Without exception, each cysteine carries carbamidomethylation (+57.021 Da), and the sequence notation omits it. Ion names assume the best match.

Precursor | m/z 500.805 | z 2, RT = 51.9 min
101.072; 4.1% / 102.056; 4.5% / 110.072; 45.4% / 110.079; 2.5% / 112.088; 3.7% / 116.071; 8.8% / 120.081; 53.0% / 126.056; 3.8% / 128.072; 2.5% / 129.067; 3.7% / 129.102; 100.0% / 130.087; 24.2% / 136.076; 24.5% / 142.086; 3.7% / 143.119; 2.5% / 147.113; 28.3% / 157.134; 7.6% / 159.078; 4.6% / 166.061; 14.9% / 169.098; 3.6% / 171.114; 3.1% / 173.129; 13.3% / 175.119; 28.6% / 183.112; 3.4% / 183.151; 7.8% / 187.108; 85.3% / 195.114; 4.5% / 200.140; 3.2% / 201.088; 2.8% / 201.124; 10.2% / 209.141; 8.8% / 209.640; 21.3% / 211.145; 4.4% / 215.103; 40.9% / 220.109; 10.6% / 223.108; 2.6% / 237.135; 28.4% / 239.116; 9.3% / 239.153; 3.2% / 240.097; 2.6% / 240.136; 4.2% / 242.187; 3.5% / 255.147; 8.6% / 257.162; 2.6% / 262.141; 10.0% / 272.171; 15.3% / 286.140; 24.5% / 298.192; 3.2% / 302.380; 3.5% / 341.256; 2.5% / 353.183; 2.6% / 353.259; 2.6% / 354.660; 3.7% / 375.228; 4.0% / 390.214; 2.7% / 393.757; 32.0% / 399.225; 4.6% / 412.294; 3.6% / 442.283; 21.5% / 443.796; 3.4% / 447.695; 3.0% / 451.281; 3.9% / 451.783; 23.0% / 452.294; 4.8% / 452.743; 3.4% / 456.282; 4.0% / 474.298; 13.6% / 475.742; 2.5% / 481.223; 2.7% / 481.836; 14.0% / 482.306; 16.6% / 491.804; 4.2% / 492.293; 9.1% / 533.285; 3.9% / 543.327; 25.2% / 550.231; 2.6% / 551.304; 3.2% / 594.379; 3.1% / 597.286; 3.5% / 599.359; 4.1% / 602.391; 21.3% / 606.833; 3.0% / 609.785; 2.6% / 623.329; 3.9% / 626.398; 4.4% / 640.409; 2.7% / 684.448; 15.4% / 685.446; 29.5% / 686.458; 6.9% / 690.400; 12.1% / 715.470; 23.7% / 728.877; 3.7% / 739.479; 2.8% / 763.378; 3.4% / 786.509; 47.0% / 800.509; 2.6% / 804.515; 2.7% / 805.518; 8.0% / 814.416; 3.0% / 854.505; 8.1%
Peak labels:
147.113  y1
262.141  y2
375.228  y3
474.298  y4
602.391  y5
715.470  y6
786.509  y7
393.757  y7^2
215.103  b2
286.140  b3
399.225  b4
626.398  b6
739.479  b7
854.505  b8
129.102  y1-18
130.087  y1-17
456.282  y4-18
187.108  a2
491.804  precursor-18^2
492.293  precursor-17^2
341.256  internal IKV
412.294  internal VAIK
First choice: DVAIKVIDK [99%]
Explained intensity: 43%; Residues whose order the peaks leave open: D1-V2

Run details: Species: Homo sapiens. enzyme=trypsin. The method of fragmentation was HCD.